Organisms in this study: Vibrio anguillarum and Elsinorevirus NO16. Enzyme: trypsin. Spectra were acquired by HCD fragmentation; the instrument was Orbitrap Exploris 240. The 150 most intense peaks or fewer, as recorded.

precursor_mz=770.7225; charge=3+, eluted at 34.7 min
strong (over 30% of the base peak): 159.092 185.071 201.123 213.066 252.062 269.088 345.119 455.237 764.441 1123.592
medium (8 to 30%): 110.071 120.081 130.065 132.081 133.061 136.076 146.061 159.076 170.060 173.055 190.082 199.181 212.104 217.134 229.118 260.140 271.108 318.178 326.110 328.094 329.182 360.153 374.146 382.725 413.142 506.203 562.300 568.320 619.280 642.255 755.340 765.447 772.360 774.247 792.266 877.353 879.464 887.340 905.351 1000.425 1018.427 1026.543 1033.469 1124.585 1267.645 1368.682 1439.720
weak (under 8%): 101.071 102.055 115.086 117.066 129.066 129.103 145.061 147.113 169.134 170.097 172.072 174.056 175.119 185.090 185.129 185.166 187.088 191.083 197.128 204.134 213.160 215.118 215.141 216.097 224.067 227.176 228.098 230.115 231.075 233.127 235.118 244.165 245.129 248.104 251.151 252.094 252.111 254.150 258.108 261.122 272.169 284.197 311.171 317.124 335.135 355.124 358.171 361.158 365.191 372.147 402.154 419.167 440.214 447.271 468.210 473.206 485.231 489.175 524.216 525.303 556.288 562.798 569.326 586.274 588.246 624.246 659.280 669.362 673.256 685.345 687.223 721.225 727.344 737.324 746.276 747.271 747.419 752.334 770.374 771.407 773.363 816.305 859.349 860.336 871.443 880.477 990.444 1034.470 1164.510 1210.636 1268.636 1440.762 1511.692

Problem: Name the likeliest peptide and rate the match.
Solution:
#1 WTNGEALVATGSPFDPVLHNGK | 99%

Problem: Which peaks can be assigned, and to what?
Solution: 147.113 = y1 +K, 204.134 = y2 +G, 318.178 = y3 +N, 455.237 = y4 +H, 568.320 = y5 +L, 764.441 = y7 +PV, 382.725 = y7^2, 879.464 = y8 +D, 1026.543 = y9 +F, 1123.592 = y10 +P, 562.300 = y10^2, 1210.636 = y11 +S, 1267.645 = y12 +G, 1368.682 = y13 +T, 1439.720 = y14 +A, 588.246 = b5, 659.280 = b6 +A, 772.360 = b7 +L, 871.443 = b8 +V, 129.103 = y1-18, 747.419 = y7-17, 642.255 = b6-17, 755.340 = b7-17, 260.140 = a2, 212.104 = int. ATG-18, 230.115 = int. ATG, 258.108 = int. GEA, 284.197 = int. ALV, 329.182 = int. VATG, 365.191 = int. LHN, 447.271 = int. PVLH, 669.362 = int. PFDPVL, 102.055 = imm E, 110.071 = imm H, 120.081 = imm F, 159.092 = imm W, 562.798 = y10^2 M+1, 569.326 = y5 M+1, 765.447 = y7 M+1, 773.363 = b7 M+1

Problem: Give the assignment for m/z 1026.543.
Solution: The peak at m/z 1026.543 belongs to y9, i.e. the last 9 residues (FDPVLHNGK), charge 1+.

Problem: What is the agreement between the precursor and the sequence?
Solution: The theoretical value, m/z 770.7220, yields a relative error of +0.7 ppm.

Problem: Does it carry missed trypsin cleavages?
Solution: Count: 0.